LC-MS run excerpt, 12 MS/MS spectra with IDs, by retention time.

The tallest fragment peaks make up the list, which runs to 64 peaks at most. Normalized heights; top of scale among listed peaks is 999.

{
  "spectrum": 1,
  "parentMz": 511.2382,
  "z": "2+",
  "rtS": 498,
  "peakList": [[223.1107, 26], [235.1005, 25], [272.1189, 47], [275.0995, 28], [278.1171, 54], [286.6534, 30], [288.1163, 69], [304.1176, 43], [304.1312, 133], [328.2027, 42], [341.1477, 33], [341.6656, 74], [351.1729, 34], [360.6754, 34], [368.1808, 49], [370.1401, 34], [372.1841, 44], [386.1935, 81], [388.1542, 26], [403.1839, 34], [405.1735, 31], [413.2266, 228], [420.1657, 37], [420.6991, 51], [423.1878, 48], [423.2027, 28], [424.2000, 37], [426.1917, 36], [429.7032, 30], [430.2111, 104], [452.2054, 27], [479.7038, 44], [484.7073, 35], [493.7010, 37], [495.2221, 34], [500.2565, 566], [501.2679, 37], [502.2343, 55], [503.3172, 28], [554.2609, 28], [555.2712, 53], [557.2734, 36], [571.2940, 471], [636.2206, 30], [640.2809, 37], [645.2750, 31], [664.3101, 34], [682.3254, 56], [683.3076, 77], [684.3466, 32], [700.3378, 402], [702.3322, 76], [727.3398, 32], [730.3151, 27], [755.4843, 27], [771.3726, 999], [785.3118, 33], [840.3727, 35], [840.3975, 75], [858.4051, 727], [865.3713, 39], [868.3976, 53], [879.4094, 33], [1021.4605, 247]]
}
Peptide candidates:
* YSAEASTHR (0.99)
Precursor error: -0.6 ppm; Explained intensity: 68%; Organism: Caulobacter vibrioides; Precursor neutral mass: 1020.462 Da
Interpreted peaks: a2 at 223.1107 | internal SAE at 288.1163 | b3-H2O at 304.1312 | y6-H2O(2+) at 341.6656 | y7(2+) at 386.1935 | y3 at 413.2266 | y8-H2O(2+) at 420.6991 | y8(2+) at 429.7032 | y4 at 500.2565 | precursor-H2O(2+) at 502.2343 | y5-NH3 at 554.2609 | y5 at 571.2940 | y6-H2O at 682.3254 | y6-NH3 at 683.3076 | y6 at 700.3378 | y7 at 771.3726 | y8-H2O at 840.3975 | y8 at 858.4051

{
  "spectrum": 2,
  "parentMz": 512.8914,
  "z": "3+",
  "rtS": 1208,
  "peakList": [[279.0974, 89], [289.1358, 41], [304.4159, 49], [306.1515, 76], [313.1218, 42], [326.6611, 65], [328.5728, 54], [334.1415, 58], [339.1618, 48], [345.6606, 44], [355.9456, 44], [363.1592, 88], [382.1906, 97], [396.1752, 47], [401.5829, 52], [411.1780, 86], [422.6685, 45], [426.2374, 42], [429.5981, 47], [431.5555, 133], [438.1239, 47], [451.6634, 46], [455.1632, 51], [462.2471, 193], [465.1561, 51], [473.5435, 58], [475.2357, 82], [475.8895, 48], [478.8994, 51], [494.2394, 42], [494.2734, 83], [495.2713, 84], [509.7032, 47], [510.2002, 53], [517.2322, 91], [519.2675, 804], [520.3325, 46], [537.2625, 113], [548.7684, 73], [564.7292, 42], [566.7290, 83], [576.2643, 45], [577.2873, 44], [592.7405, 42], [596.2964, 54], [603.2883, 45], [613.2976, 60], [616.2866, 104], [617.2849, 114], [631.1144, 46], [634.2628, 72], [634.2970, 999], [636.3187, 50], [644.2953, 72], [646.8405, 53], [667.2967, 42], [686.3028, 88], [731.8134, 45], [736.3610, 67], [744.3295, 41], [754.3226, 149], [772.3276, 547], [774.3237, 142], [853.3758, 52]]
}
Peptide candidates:
* GEIHTM[Oxidation]SMDGGVMR (0.90)
Precursor error: -0.5 ppm; Explained intensity: 50%; Organism: Caulobacter vibrioides; Precursor neutral mass: 1535.652 Da
Interpreted peaks: y2-NH3 at 289.1358 | b6-H2O(2+) at 334.1415 | y4 at 462.2471 | b9(2+) at 509.7032 | b9(2+) 13C at 510.2002 | y5 at 519.2675 | b11(2+) at 566.7290 | y6-H2O at 616.2866 | y6 at 634.2970 | b6-H2O at 667.2967 | y13-NH3(2+) at 731.8134 | a7 at 744.3295 | b7-H2O at 754.3226 | b7 at 772.3276

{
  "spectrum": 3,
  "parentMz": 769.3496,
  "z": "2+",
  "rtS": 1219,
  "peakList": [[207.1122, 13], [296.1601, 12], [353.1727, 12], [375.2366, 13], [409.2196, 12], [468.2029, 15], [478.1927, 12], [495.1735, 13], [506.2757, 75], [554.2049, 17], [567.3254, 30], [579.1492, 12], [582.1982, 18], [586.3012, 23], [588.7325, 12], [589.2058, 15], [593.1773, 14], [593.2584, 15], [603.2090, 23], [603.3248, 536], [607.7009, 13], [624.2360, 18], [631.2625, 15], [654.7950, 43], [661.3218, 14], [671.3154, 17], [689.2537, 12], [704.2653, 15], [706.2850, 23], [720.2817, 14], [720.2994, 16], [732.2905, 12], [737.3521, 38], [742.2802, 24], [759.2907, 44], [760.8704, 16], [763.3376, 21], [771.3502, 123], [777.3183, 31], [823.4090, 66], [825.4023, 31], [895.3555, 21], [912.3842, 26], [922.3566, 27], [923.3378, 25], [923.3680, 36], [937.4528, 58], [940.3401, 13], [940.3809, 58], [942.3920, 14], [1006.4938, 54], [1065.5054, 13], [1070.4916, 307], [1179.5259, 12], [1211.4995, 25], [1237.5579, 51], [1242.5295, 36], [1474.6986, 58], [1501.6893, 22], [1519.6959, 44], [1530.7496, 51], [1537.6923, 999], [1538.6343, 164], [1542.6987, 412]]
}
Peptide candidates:
* [Gln->pyro-Glu]-QLAGDPM[Oxidation]SGDTYRK (0.90)
Precursor error: -2.1 ppm; Explained intensity: 38%; Organism: Caulobacter vibrioides; Precursor neutral mass: 1536.685 Da
Interpreted peaks: b2-H2O at 207.1122 | b3 at 296.1601 | b5 at 468.2029 | y4 at 567.3254 | y10(2+) at 593.2584 | precursor-CH4SO(2+) at 737.3521 | y9-CH4SO at 1006.4938 | y9 at 1070.4916 | y11 at 1242.5295 | precursor at 1537.6923

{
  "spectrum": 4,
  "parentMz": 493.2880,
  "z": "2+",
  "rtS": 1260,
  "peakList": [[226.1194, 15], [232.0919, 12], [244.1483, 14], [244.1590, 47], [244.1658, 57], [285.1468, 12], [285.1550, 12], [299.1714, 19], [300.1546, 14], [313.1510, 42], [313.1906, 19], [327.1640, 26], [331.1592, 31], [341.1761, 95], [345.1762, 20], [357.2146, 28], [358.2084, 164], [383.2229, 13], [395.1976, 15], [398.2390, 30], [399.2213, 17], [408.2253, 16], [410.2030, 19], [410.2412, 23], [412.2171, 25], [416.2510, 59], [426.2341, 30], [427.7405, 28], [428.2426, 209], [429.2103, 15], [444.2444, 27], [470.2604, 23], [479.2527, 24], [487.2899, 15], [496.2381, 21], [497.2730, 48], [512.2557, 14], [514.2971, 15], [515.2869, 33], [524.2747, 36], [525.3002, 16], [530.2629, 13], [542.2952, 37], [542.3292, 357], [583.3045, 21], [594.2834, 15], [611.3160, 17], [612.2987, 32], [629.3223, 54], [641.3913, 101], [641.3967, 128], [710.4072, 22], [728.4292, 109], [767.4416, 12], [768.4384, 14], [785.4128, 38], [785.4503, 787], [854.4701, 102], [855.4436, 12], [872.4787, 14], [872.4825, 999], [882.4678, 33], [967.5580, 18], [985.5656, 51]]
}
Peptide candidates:
* ISGSVLANPK (0.99)
Precursor error: +1.1 ppm; Explained intensity: 71%; Organism: Caulobacter vibrioides; Precursor neutral mass: 984.561 Da
Interpreted peaks: internal SGS at 232.0919 | y2 at 244.1658 | internal LAN at 299.1714 | b4-H2O at 327.1640 | internal SGSV at 331.1592 | b4 at 345.1762 | internal GSVL at 357.2146 | y3 at 358.2084 | internal VLAN at 398.2390 | y4-NH3 at 412.2171 | a5 at 416.2510 | b5-H2O at 426.2341 | y9-H2O(2+) at 427.7405 | b5 at 444.2444 | y5-NH3 at 525.3002 | y5 at 542.3292 | y6 at 641.3967 | y7 at 728.4292 | y8-H2O at 767.4416 | y8 at 785.4503 | y9-H2O at 854.4701 | y9 at 872.4825 | precursor at 985.5656

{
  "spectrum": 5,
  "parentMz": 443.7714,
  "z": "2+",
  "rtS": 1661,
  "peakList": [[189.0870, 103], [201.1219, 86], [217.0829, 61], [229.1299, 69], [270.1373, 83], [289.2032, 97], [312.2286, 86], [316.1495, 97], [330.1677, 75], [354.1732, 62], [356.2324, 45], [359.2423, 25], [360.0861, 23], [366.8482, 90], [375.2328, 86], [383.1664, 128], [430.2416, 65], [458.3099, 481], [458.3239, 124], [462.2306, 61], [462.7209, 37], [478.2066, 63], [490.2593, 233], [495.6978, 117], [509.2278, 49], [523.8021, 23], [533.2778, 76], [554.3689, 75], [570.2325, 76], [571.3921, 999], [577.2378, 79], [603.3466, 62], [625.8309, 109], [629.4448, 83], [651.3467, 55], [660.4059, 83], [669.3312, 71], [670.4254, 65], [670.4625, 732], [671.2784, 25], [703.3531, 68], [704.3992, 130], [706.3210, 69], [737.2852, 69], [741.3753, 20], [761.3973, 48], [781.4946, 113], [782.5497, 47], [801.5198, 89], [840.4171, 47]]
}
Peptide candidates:
* SEVIVIAR (0.98)
Precursor error: -0.1 ppm; Explained intensity: 49%; Organism: Caulobacter vibrioides; Precursor neutral mass: 885.528 Da
Interpreted peaks: a2 at 189.0870 | b2 at 217.0829 | y2-NH3 at 229.1299 | internal VIV at 312.2286 | b3 at 316.1495 | y3 at 359.2423 | y4 at 458.3099 | y5-NH3 at 554.3689 | y5 at 571.3921 | y6 at 670.4625 | y7-H2O at 781.4946

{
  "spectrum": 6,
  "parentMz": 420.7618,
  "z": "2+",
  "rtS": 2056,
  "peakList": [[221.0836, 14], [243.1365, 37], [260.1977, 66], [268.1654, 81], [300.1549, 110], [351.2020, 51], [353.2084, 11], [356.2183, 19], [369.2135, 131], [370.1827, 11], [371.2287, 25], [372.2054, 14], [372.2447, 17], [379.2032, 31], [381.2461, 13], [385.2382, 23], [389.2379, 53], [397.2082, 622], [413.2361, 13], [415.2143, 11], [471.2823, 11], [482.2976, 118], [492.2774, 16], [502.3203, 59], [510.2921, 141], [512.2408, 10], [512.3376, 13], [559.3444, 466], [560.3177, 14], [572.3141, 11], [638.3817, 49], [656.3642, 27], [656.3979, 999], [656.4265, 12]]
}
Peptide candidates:
* ALPGLEIK (0.99)
Precursor error: -3.1 ppm; Explained intensity: 83%; Organism: Caulobacter vibrioides; Precursor neutral mass: 839.509 Da
Interpreted peaks: y2 at 260.1977 | internal LPG at 268.1654 | internal GLE at 300.1549 | internal LEI at 356.2183 | y3-H2O at 371.2287 | internal LPGL at 381.2461 | y7(2+) at 385.2382 | y3 at 389.2379 | internal PGLE at 397.2082 | internal GLEI at 413.2361 | y4 at 502.3203 | internal PGLEI at 510.2921 | y5 at 559.3444 | y6-H2O at 638.3817 | y6 at 656.3979

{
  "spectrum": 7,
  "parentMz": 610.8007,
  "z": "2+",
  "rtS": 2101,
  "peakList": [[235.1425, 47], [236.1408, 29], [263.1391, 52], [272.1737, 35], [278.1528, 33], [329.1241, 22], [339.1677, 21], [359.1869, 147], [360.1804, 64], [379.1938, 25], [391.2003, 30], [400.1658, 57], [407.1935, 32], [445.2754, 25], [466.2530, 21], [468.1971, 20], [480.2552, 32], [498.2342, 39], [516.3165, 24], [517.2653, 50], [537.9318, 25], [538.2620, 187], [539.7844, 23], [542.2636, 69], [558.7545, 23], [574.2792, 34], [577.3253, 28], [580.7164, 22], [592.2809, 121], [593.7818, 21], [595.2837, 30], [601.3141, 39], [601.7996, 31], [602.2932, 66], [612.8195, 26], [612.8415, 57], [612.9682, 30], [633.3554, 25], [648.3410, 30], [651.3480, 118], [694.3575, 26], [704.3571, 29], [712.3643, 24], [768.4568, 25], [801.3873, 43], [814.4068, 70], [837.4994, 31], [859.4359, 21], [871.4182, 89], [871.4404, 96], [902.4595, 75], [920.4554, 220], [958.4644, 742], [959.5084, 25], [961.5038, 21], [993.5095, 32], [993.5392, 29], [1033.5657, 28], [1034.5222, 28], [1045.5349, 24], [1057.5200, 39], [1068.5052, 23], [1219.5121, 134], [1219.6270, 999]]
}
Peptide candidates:
* YVSGYLFTDR (0.99)
Precursor error: -0.4 ppm; Explained intensity: 31%; Organism: Caulobacter vibrioides; Precursor neutral mass: 1219.587 Da
Interpreted peaks: a2 at 235.1425 | b2 at 263.1391 | b4 at 407.1935 | y4 at 538.2620 | precursor-H2O(2+) at 601.7996 | precursor-NH3(2+) at 602.2932 | y5 at 651.3480 | y6 at 814.4068 | y7 at 871.4404 | y8 at 958.4644

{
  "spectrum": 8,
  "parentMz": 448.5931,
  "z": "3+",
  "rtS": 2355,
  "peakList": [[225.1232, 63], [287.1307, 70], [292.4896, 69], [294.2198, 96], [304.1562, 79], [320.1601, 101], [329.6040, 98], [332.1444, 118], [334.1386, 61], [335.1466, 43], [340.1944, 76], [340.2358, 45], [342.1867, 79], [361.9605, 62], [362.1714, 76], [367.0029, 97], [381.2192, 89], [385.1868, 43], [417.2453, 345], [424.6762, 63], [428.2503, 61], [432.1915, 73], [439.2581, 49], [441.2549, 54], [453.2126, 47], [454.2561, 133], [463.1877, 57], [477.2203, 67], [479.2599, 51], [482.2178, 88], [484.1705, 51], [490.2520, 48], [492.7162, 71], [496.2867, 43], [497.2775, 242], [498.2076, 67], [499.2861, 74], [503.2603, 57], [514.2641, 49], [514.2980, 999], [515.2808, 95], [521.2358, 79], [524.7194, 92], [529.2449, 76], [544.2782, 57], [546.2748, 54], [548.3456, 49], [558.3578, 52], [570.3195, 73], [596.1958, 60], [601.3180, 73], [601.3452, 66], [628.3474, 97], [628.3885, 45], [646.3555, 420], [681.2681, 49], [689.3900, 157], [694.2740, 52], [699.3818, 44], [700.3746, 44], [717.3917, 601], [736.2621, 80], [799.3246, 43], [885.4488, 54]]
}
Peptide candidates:
* KLAFADAIPLER (0.90)
Precursor error: -2.5 ppm; Explained intensity: 39%; Organism: Caulobacter vibrioides; Precursor neutral mass: 1342.757 Da
Interpreted peaks: internal FAD at 334.1386 | y3 at 417.2453 | y4-H2O at 496.2867 | y4 at 514.2980 | b6-H2O at 628.3474 | b6 at 646.3555 | b7-H2O at 699.3818 | b7 at 717.3917

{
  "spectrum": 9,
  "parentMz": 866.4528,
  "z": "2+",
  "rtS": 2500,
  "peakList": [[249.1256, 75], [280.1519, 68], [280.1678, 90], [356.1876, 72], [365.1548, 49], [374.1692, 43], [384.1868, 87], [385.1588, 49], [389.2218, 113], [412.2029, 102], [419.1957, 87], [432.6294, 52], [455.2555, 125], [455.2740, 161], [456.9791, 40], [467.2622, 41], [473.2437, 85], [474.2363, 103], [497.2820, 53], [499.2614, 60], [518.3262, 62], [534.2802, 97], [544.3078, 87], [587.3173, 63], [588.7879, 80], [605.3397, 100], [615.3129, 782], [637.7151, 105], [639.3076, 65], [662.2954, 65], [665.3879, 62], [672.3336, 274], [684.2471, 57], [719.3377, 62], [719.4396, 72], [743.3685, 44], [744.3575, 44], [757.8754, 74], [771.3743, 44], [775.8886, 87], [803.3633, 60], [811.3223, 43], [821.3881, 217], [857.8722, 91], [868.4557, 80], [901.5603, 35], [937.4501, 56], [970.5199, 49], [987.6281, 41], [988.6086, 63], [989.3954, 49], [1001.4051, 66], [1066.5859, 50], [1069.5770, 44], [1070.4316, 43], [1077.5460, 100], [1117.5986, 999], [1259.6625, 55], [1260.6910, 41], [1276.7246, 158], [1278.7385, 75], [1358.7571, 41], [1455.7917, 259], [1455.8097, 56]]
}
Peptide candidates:
* FEPVAAPPGYLSGISAR (0.90)
Precursor error: -4.7 ppm; Explained intensity: 36%; Organism: Caulobacter vibrioides; Precursor neutral mass: 1730.891 Da
Interpreted peaks: a2 at 249.1256 | b3 at 374.1692 | b4 at 473.2437 | a6 at 587.3173 | b6 at 615.3129 | y11 at 1117.5986 | y13 at 1259.6625 | y14 at 1358.7571 | y15 at 1455.7917
Probable second peptide in the scan: VVAGGAPLPLIAPANDQK (2+), giving y6 at 672.3336 | y7 at 743.3685 | y10 at 1066.5859 | y12 at 1276.7246

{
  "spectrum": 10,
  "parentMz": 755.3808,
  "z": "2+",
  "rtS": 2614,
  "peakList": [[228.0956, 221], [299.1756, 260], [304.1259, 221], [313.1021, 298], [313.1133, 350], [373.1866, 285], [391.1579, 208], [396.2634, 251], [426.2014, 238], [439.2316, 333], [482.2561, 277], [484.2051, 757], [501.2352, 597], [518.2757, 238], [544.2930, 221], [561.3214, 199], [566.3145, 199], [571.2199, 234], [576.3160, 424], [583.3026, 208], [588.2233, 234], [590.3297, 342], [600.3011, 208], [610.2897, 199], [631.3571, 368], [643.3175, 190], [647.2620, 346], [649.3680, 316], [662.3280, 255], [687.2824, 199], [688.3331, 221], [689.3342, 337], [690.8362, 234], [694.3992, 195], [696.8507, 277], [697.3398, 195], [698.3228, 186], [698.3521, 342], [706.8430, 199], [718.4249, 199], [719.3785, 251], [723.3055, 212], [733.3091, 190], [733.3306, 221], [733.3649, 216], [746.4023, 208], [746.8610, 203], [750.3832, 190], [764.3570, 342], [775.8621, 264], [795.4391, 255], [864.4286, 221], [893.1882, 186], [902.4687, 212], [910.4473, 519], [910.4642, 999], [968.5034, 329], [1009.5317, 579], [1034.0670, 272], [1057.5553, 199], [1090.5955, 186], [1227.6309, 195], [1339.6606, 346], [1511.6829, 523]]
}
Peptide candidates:
* VANSEVDTWTFLK (0.90)
Precursor error: -2.7 ppm; Explained intensity: 25%; Organism: Caulobacter vibrioides; Precursor neutral mass: 1508.747 Da
Interpreted peaks: b5-NH3 at 484.2051 | b5 at 501.2352 | b6 at 600.3011 | y5 at 694.3992 | y12-H2O(2+) at 696.8507 | y12-NH3(2+) at 697.3398 | precursor-NH3(2+) at 746.8610 | y6 at 795.4391 | y7 at 910.4642 | y8 at 1009.5317 | y11 at 1339.6606

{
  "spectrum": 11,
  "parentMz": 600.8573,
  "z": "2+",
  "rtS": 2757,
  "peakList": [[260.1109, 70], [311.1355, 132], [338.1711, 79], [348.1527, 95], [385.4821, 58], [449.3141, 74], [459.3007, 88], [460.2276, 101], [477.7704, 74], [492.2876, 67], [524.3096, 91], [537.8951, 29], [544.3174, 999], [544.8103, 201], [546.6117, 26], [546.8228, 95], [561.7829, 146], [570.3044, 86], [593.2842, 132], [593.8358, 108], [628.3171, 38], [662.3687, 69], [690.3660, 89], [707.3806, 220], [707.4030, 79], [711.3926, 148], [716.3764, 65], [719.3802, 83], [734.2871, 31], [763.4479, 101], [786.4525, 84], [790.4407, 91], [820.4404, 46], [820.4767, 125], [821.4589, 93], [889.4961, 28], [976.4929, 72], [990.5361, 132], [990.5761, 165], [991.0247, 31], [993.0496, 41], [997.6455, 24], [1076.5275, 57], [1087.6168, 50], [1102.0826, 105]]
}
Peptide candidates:
* IPGLLYQLAGR (0.99)
Precursor error: -2.2 ppm; Explained intensity: 34%; Organism: Caulobacter vibrioides; Precursor neutral mass: 1199.700 Da
Interpreted peaks: y5 at 544.3174 | y6-NH3 at 690.3660 | y6 at 707.3806 | y7 at 820.4767 | y9 at 990.5761 | y10 at 1087.6168

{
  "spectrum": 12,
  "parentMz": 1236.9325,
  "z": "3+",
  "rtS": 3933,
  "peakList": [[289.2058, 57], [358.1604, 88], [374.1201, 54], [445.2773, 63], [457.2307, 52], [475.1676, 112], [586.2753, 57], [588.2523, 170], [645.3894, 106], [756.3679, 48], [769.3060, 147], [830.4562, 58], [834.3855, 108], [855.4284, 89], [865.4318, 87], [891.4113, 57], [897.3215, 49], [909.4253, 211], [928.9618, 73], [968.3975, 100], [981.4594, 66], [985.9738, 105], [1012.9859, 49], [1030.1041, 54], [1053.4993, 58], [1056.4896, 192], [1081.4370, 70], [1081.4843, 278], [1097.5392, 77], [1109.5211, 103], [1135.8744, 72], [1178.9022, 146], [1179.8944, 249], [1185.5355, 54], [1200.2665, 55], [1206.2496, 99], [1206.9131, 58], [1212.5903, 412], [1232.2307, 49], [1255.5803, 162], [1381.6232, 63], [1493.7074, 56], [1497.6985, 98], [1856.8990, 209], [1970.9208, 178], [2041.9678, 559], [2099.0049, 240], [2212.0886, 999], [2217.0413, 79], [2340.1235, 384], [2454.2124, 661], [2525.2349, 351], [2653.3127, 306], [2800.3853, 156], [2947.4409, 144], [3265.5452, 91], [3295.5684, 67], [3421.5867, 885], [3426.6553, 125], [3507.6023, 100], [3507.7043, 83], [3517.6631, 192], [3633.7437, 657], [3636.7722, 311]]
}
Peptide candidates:
* LFALSIGENSVHGSDSLENAGIEIAQFFTEDEIVG (0.90)
Precursor error: -2.3 ppm; Explained intensity: 64%; Organism: Caulobacter vibrioides; Precursor neutral mass: 3707.776 Da
Interpreted peaks: internal DEI at 358.1604 | internal EDE at 374.1201 | b4 at 445.2773 | internal DEIV at 457.2307 | internal TEDE at 475.1676 | b6 at 645.3894 | b17-H2O(2+) at 855.4284 | y8-H2O at 891.4113 | y8 at 909.4253 | b18(2+) at 928.9618 | b19(2+) at 985.9738 | b20-NH3(2+) at 1012.9859 | y9 at 1056.4896 | b22-H2O(2+) at 1097.5392 | y11 at 1255.5803 | y13 at 1497.6985 | b18 at 1856.8990 | b19 at 1970.9208 | b20 at 2041.9678 | b21 at 2099.0049 | b22 at 2212.0886 | b24 at 2454.2124 | b25 at 2525.2349 | b26 at 2653.3127 | b27 at 2800.3853 | b28 at 2947.4409 | b32 at 3421.5867 | b33-NH3 at 3517.6631 | b34 at 3633.7437

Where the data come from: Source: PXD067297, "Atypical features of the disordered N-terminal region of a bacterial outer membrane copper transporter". Taxonomy: Caulobacter vibrioides NA1000. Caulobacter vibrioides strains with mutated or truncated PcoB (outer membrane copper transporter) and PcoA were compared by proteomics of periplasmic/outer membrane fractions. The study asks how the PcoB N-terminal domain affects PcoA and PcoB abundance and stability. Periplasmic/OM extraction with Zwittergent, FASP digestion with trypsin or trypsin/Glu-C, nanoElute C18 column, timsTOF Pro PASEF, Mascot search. Experimental condition: strain: NA1000; medium: PYE. Enzymatic digestion was performed using trypsin. Acquisition was done on timsTOF Pro.